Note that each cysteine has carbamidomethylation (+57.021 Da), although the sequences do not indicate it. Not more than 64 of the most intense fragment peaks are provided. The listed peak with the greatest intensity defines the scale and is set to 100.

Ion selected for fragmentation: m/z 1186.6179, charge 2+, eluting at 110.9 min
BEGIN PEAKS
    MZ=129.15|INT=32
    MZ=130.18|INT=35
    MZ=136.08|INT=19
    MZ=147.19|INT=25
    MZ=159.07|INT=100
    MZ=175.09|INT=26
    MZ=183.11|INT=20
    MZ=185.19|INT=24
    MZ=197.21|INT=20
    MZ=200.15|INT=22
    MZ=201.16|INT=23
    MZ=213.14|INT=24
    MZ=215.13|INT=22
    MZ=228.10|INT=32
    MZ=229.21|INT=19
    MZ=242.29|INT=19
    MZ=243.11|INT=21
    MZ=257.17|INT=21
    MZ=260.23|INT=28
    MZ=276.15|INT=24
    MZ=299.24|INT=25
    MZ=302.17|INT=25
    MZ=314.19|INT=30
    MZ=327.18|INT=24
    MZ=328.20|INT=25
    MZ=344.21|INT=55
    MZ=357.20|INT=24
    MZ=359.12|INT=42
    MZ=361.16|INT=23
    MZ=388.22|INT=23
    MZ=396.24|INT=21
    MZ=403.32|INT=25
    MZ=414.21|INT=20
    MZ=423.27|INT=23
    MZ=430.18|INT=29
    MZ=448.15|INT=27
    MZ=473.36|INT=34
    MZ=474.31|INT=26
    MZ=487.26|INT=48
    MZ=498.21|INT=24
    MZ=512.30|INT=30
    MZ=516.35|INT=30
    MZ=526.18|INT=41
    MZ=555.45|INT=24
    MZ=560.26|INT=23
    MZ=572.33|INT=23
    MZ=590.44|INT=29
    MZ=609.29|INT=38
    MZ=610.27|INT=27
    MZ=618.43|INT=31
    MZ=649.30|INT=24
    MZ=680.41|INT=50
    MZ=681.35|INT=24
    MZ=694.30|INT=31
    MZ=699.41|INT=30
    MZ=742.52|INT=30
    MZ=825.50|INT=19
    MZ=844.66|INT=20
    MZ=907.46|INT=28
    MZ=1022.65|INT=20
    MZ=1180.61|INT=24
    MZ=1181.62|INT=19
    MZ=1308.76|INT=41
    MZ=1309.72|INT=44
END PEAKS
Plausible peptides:
1) ITFAGAGVSFLGASADNIAWYLK | almost certain, 99%
Theoretical neutral mass: 2371.2212 Da
Error: +0.0 ppm
Bonds covered: 11 of 22
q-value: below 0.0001
Measured neutral mass: 2371.221 Da
Residues the ladder does not order: I1-T2, F3-G7, V8-L11, G12-A13, S14-A15, N17-I18
Peak labels:
  129.15 y1-H2O
  136.08 imm Y
  147.19 y1
  159.07 imm W
  197.21 b2-H2O
  215.13 b2
  242.29 y2-H2O
  243.11 y2-NH3
  260.23 y2
  344.21 b3-H2O
  423.27 y3
  590.44 a7
  609.29 y4
  618.43 b7
  680.41 y5
  681.35 y5 M+1
  699.41 b8-H2O
  907.46 y7
  1022.65 y8
  1180.61 y10
  1181.62 y10 M+1
  1308.76 y12

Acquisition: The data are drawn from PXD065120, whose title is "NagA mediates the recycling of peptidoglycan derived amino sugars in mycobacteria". Organism(s): Mycolicibacterium smegmatis. Sample details: material: whole cells; medium: Middlebrook 7H9; time: mid-exponential phase (OD600 0.8); genotype: wild type. The protease here was trypsin. The spectra were recorded on Orbitrap Fusion. MS2 resolution: low (0.5 m/z tolerance).